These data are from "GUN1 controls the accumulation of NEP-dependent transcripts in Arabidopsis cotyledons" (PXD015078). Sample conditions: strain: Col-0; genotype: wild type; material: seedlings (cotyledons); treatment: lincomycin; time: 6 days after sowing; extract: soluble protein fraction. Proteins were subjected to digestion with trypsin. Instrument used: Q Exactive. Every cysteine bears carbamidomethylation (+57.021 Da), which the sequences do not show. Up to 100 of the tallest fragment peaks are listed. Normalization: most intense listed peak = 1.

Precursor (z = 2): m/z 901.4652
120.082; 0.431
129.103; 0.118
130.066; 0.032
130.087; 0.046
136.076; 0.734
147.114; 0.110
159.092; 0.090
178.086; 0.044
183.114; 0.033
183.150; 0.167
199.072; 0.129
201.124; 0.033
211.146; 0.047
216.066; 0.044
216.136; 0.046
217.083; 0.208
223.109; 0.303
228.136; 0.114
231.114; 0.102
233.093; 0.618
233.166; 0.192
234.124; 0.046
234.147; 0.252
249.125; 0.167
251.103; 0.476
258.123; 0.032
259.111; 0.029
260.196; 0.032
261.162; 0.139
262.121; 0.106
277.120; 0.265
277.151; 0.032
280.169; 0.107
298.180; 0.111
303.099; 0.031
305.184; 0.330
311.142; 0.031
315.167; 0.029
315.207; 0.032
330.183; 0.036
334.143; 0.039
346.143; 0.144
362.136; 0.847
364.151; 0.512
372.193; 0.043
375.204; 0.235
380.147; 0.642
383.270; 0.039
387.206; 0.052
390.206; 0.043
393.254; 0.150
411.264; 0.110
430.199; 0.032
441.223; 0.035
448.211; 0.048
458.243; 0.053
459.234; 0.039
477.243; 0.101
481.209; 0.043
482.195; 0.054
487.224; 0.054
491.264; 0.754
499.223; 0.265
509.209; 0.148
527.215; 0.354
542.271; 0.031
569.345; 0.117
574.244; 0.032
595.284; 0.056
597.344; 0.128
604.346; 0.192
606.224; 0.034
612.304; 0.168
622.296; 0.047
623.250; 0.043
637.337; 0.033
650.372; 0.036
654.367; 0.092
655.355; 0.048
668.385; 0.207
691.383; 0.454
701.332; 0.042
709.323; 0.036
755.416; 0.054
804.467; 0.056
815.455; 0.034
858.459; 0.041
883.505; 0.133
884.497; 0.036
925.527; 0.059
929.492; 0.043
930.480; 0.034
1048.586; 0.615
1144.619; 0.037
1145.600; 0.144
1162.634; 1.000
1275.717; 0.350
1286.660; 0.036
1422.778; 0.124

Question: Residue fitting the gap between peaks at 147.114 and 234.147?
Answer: Between the peaks lies a gap of 87.033, matching serine (S), for which the residue mass is 87.032.

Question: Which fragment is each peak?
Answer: 147.114 (y1), 234.147 (y2), 305.184 (y3), 491.264 (y4), 604.346 (y5), 691.383 (y6), 804.467 (y7), 1048.586 (y9), 1162.634 (y10), 1275.717 (y11), 1422.778 (y12), 251.103 (b2), 380.147 (b3), 527.215 (b4), 129.103 (y1-18), 130.087 (y1-17), 216.136 (y2-18), 883.505 (y8-18), 884.497 (y8-17), 1144.619 (y10-18), 1145.600 (y10-17), 233.093 (b2-18), 362.136 (b3-18), 509.209 (b4-18), 622.296 (b5-18), 223.109 (a2), 499.223 (a4), 183.114 (int. IS-18), 183.150 (int. PI-28), 199.072 (int. SE-18), 201.124 (int. IS), 211.146 (int. PI), 217.083 (int. SE), 228.136 (int. IN), 233.166 (int. FI-28), 234.124 (int. NF-28), 249.125 (int. EF-28), 258.123 (int. WA), 259.111 (int. EF-18), 261.162 (int. FI), 262.121 (int. NF), 277.120 (int. EF), 280.169 (int. PIS-18), 298.180 (int. PIS), 346.143 (int. SEF-18), 364.151 (int. SEF), 372.193 (int. EFI-18), 375.204 (int. FIN), 387.206 (int. SLW), 390.206 (int. EFI), 411.264 (int. PISL), 458.243 (int. SLWA), 597.344 (int. PISLW), 668.385 (int. PISLWA), 120.082 (imm. F), 136.076 (imm. Y), 159.092 (imm. W)

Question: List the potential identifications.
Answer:
#1 YSEFINFPISLWASK: 99%

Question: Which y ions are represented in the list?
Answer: y1, y2, y3, y4, y5, y6, y7, y9, y10, y11 and y12.

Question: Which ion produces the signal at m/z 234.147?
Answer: The ion y2 gives the peak at m/z 234.147; it corresponds to the last 2 residues (SK), charge 1+.

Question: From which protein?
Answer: Endoplasmin homolog (HSP90-7, Q9STX5), residues 272 to 286; number of other genes with the same peptide: 3.

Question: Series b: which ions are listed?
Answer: b2, b3 and b4.